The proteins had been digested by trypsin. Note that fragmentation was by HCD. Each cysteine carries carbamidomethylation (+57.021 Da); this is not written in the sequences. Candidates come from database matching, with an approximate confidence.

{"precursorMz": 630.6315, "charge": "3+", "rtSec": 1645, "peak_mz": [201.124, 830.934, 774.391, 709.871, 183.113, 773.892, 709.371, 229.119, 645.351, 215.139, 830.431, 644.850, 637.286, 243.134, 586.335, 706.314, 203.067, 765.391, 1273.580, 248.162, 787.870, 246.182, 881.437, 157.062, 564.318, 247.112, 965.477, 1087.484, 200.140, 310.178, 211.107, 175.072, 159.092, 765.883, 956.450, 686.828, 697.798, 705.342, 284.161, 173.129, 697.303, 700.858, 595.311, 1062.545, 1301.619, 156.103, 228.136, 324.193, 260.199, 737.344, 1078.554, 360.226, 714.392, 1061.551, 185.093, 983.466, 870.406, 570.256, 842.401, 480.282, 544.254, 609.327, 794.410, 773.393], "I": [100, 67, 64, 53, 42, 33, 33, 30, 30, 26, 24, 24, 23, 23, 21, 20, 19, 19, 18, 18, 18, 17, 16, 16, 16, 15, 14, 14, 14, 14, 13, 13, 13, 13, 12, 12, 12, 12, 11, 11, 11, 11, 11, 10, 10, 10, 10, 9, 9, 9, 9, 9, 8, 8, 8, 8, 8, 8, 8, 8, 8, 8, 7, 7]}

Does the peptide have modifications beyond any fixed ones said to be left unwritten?
None.

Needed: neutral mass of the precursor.
1888.873 Da, the result of (m/z minus 1.00728) times 3.

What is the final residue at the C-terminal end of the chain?
The residue is lysine (K).

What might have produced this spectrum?
- SDITTVWMNHNDEVTK [high]

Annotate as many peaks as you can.
m/z 159.092: immonium W
m/z 175.072: a2
m/z 203.067: b2
m/z 248.162: y2
m/z 544.254: y9^2+
m/z 637.286: y10^2+
m/z 686.828: y11^2+
m/z 705.342: y6
m/z 737.344: y12^2+
m/z 787.870: y13^2+
m/z 842.401: y7
m/z 956.450: y8
m/z 1087.484: y9
m/z 1273.580: y10

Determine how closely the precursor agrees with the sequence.
The calculated value is m/z 630.6281, and the resulting error is +5.4 ppm.

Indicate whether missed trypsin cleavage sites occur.
No missed sites.

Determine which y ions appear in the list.
y2, y6, y7, y8, y9, y10, y11, y12 and y13.

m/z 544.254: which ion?
The peak at m/z 544.254 belongs to y9^2+, i.e. the last 9 residues (MNHNDEVTK), charge 2+.